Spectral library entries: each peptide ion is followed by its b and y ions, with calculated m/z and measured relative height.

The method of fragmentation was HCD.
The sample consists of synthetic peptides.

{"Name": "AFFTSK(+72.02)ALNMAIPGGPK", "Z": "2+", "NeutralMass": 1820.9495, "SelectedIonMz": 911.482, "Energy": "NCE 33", "mz_values": [147.11,219.11,244.17,301.19,358.21,366.18,455.26,467.23,568.35,639.38,754.38,770.42,802.43,825.41,884.47,938.50,997.55,1068.59,1183.58,1268.70,1355.74,1456.78], "intensity_values": [21,102,51,55,43,41,1000,22,76,66,19,49,13,28,124,10,126,157,20,68,71,36], "label": ["y1","b2","y2","y3","y4","b3","y5","b4","y6","y7","b6","y8","y15++","b7","y9","b8","y10","y11","b10","y12","y13","y14"]}

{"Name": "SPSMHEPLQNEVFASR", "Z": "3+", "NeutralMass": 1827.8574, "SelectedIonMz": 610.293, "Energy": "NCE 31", "mz_values": [175.12,185.09,240.63,262.15,272.12,290.17,333.19,383.66,411.71,440.21,480.26,540.22,561.26,579.32,580.81,625.78,645.33,669.27,708.37,748.85,766.32,779.38,822.41,871.42,879.40,950.47,1007.46,1063.55,1121.50,1160.61,1250.55,1426.71], "intensity_values": [751,280,58,113,40,65,450,55,17,435,1000,53,107,658,48,98,516,455,360,28,19,48,266,19,164,67,82,8,14,4,13,8], "label": ["y1","b2","y4++","y2","b3","y5++","y3","b7++","y7++","b8++","y4","b5","b10++","y5","y10++","b11++","y11++","b6","y6","b13++","b7","y13++","y7","y15++","b8","y8","b9","y9","b10","y10","b11","y12"]}

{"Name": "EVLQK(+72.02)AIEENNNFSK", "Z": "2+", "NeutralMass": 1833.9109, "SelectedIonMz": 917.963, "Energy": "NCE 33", "mz_values": [147.11,229.12,234.14,342.20,381.21,470.26,495.26,609.30,670.38,683.34,723.34,741.41,852.38,854.50,981.43,1094.51,1165.55,1365.66,1493.72,1606.81], "intensity_values": [74,481,163,120,140,112,144,129,125,17,290,82,372,24,686,640,1000,502,75,42], "label": ["y1","b2","y2","b3","y3","b4","y4","y5","b5","y11++","y6","b6","y7","b7","y8","y9","y10","y11","y12","y13"]}

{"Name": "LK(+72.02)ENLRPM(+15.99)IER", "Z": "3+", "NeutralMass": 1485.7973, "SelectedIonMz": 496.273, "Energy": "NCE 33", "mz_values": [175.12,304.16,314.21,331.17,409.22,417.25,443.25,465.76,522.78,557.29,587.31,661.33,687.36,817.43], "intensity_values": [491,22,176,25,40,18,18,52,214,28,1000,93,651,38], "label": ["y1","y2","b2","y5++","y6++","y3","b3","y7++","y8++","b4","y9++","y5","y10++","y6"]}

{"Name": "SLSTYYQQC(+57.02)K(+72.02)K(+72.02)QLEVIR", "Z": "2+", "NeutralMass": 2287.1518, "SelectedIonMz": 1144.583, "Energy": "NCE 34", "mz_values": [175.12,201.12,288.20,387.27,516.31,629.40,757.46,957.57,1157.69], "intensity_values": [1000,494,499,424,439,441,599,603,479], "label": ["y1","b2","y2","y3","y4","y5","y6","y7","y8"]}

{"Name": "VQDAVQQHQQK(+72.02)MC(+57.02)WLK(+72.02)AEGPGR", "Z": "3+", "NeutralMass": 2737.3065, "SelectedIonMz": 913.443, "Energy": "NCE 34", "mz_values": [175.12,228.13,329.19,343.16,386.21,393.71,414.20,515.26,586.29,681.84,786.41,899.49,1034.50,1085.57,1162.56], "intensity_values": [566,518,193,336,930,65,205,386,757,151,1000,617,74,465,219], "label": ["y1","b2","y3","b3","y4","y7++","b4","y5","y6","b11++","y7","y8","b9","y9","b10"]}

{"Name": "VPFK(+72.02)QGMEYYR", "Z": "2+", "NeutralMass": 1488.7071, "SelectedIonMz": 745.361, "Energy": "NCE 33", "mz_values": [175.12,197.13,338.18,344.20,501.25,544.31,573.77,630.29,647.30,672.37,695.83,761.33,818.35,946.41,989.48,1146.52,1293.59,1390.65], "intensity_values": [165,238,75,62,182,122,60,117,91,34,921,109,883,1000,22,910,843,187], "label": ["y1","b2","y2","b3","y3","b4","y8++","y4","y9++","b5","y10++","y5","y6","y7","b8","y8","y9","y10"]}

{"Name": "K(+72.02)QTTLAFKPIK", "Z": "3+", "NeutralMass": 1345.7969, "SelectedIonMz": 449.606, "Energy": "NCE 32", "mz_values": [147.11,243.18,260.20,266.14,316.71,329.18,352.23,357.25,408.77,430.23,459.29,485.34,509.82,531.28,544.31,573.85,600.85,632.41,703.45,715.40,816.53,862.47,917.58], "intensity_values": [986,45,203,73,151,638,300,1000,126,132,134,275,394,826,67,3,30,525,723,74,163,4,96], "label": ["y1","y4++","y2","b4++","y5++","b2","y6++","y3","y7++","b3","y8++","y4","y9++","b4","b9++","y10++","b10++","y5","y6","b6","y7","b7","y8"]}

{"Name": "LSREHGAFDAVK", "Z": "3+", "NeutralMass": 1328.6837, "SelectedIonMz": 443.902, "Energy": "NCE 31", "mz_values": [147.11,201.12,246.18,290.16,312.17,317.22,340.68,357.22,376.20,432.25,449.73,486.27,507.24,542.76,579.31,608.81,623.33,650.35,680.35,707.37,751.38,973.47,1013.48,1084.52], "intensity_values": [555,352,103,52,189,120,191,8,201,19,68,130,1000,423,90,274,100,67,42,118,73,8,76,82], "label": ["y1","b2","y2","y5++","b5++","y3","b6++","b3","b7++","y4","b8++","b4","b9++","b10++","y5","y11++","b5","y6","b6","y7","b7","y9","b9","b10"]}